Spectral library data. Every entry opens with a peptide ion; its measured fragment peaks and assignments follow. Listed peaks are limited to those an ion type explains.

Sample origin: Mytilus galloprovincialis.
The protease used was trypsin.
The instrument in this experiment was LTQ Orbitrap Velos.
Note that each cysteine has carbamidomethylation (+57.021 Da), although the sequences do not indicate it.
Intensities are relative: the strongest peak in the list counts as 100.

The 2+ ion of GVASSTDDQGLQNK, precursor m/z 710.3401
129.102 100 a2
130.086 6 y1-NH3
147.112 10 y1
157.097 95 b2
228.134 29 b3
243.144 4 y2-H2O
244.129 19 y2-NH3
261.155 34 y2
299.171 9 int QGL
301.113 10 int DQG
314.097 9 int TDD-H2O
332.108 8 int TDD
359.120 6 int DDQ
371.204 21 y3-H2O
372.186 32 y3-NH3
389.213 16 y3
416.143 9 int DDQG
419.141 5 int STDD
502.295 10 y4
559.318 25 y5
670.353 14 y6-NH3
687.375 13 y6
802.407 12 y7
917.428 15 y8
1018.471 9 y9
1105.522 6 y10
1192.539 5 y11
Match confidence: 0.99

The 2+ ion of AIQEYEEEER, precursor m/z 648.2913
136.075 77 imm. Y
157.133 84 a2
158.091 42 y1-NH3
175.119 100 y1
185.129 19 b2
304.160 48 y2
433.203 27 y3
547.725 14 y8-NH3++
562.247 39 y4
673.270 17 y5-H2O
691.288 38 y5
854.347 71 y6
983.393 54 y7
1094.442 19 y8-NH3
1111.447 35 y8
Match confidence: 0.99